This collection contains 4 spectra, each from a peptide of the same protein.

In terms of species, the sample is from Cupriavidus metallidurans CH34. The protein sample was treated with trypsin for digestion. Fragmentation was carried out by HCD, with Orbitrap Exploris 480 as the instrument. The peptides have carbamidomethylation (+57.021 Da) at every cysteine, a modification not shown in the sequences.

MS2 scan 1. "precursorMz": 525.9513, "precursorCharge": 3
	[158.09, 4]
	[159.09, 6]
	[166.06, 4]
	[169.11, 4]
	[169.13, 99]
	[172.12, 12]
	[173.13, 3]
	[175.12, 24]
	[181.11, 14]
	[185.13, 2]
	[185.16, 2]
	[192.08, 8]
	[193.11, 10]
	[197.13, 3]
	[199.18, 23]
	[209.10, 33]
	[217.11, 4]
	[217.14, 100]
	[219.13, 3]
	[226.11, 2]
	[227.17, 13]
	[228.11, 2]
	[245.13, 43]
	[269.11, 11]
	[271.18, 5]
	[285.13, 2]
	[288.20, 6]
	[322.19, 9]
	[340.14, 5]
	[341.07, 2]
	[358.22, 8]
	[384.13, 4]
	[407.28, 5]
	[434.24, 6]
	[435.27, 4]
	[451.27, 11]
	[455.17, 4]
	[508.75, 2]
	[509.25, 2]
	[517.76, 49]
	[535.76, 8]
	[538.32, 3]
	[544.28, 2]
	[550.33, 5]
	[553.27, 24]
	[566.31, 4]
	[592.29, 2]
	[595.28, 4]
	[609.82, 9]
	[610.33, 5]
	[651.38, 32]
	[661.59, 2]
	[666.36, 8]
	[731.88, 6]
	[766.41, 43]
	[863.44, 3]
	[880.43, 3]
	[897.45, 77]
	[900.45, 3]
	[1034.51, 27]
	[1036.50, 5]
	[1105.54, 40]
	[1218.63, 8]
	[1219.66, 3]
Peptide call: IMLIAHMDTVYLR (99%)
Explained peaks:
158.09: y1-NH3
175.12: y1
181.11: int AH-CO
185.13: int IA
199.18: int LI-CO
209.10: int AH
217.14: a2
227.17: int LI
245.13: b2
269.11: int HM
271.18: y2-NH3
288.20: y2
322.19: int IAH
340.14: int AHM
358.22: b3
384.13: int HMD
434.24: y3-NH3
435.27: int LIAH
451.27: y3
455.17: int AHMD
508.75: y8-H2O^2
509.25: y8-H2O^2 isotope
517.76: y8^2
550.33: y4
553.27: y9^2
609.82: y10^2
651.38: y5
666.36: y11^2
731.88: y12^2
766.41: y6
897.45: y7
1034.51: y8
1105.54: y9
1218.63: y10

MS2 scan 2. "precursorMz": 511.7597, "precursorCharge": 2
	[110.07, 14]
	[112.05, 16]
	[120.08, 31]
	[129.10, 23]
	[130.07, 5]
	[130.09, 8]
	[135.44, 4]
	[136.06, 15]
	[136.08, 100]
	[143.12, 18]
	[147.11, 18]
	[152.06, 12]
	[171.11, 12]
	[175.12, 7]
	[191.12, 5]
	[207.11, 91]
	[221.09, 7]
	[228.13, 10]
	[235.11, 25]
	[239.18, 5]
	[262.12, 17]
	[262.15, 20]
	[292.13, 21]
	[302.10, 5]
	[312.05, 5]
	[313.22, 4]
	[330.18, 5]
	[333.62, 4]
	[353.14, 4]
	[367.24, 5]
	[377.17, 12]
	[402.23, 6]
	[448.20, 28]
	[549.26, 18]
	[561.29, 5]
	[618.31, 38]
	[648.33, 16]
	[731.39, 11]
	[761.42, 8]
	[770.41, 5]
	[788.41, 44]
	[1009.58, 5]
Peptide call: AYGLGIADDK (99%)
Explained peaks:
129.10: y1-H2O
130.09: y1-NH3
136.08: imm. Y
143.12: int GL-CO
147.11: y1
171.11: int GL
207.11: a2
221.09: int YG
228.13: int GLG
235.11: b2
292.13: b3
302.10: int ADD
377.17: y3
448.20: y4
561.29: y5
618.31: y6
731.39: y7
770.41: y8-H2O
788.41: y8

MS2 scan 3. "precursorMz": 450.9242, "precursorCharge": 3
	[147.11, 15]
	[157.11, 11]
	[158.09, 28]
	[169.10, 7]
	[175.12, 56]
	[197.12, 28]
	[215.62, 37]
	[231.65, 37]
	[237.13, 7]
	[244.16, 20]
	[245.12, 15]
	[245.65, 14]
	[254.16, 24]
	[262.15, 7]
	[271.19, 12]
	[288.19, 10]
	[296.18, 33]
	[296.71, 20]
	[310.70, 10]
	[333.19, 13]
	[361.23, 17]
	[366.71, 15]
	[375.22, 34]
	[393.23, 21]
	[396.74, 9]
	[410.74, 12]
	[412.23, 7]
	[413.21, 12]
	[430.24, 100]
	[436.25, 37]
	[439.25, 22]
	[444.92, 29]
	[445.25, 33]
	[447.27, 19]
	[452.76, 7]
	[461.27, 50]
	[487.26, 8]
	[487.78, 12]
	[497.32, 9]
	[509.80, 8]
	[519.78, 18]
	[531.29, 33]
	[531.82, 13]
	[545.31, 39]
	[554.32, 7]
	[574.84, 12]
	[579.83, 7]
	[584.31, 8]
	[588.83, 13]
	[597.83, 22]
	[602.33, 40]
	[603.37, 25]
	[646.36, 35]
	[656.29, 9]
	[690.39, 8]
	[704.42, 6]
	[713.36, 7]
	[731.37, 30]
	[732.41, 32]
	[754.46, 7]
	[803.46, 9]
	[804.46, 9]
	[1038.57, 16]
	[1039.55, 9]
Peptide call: RRPPLEATPASR (99%)
Explained peaks:
157.11: b2^2
158.09: y1-NH3
169.10: int PA
175.12: y1
197.12: b3-NH3^2
215.62: y4^2
245.12: y2-NH3
245.65: b4-NH3^2
254.16: b4^2
262.15: y2
296.18: b2-NH3
310.70: b5^2
333.19: y3
366.71: b6-NH3^2
375.22: b6^2
393.23: b3-NH3
410.74: b7^2
412.23: y4-H2O
413.21: y4-NH3
430.24: y4
444.92: parent-H2O^3
445.25: parent-NH3^3
452.76: b8-NH3^2
461.27: b8^2
509.80: b9^2
519.78: y10^2
531.29: y5
545.31: b10^2
579.83: b11-H2O^2
584.31: y6-H2O
588.83: b11^2
597.83: y11^2
602.33: y6
603.37: b5-NH3
713.36: y7-H2O
731.37: y7
732.41: b6-NH3
803.46: b7-NH3
804.46: b7-NH3 isotope
1038.57: y10

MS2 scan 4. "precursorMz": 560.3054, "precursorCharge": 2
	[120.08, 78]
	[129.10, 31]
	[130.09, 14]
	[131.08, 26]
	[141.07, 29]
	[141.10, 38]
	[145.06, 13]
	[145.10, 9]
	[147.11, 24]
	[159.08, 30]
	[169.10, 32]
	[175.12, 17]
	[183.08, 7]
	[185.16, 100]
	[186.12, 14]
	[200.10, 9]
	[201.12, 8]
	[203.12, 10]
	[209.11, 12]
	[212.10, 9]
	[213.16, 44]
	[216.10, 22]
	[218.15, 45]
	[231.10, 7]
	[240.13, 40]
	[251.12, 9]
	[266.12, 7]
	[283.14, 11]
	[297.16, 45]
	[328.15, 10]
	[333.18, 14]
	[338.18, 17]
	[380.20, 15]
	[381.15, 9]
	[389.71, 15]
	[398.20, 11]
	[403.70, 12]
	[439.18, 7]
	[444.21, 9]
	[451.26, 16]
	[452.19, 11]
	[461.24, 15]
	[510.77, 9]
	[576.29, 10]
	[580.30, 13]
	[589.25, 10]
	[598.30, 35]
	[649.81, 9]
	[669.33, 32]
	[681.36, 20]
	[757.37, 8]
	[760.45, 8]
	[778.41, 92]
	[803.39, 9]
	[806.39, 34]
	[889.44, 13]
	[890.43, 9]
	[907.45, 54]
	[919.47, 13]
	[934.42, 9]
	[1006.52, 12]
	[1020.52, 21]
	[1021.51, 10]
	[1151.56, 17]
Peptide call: LVEPTEIYR (99%)
Explained peaks:
175.12: y1
185.16: a2
213.16: b2
328.15: int EPT
338.18: y2
389.71: y6^2
451.26: y3
580.30: y4
681.36: y5
778.41: y6
889.44: y7-H2O
907.45: y7
1006.52: y8
Another precursor seems to contribute: GTVPAQTASGAFMTLHAHQDAK, charge 4, m/z 560.53; its peaks: y1 147.11, b2 159.08, y2 218.15, y3 333.18, y4 461.24, y5 598.30, y6 669.33, y7 806.39, y8 919.47, y9 1020.52, y10 1151.56

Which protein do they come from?
Carboxypeptidase G2 (CPDG2) (Rmet_0024, Q1LSG6).

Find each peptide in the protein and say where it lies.
LVEPTEIYR (93-101), IMLIAHMDTVYLR (125-137), AYGLGIADDK (152-161), RRPPLEATPASR (341-352).

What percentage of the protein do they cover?
Coverage = 44/438 residues = 10%.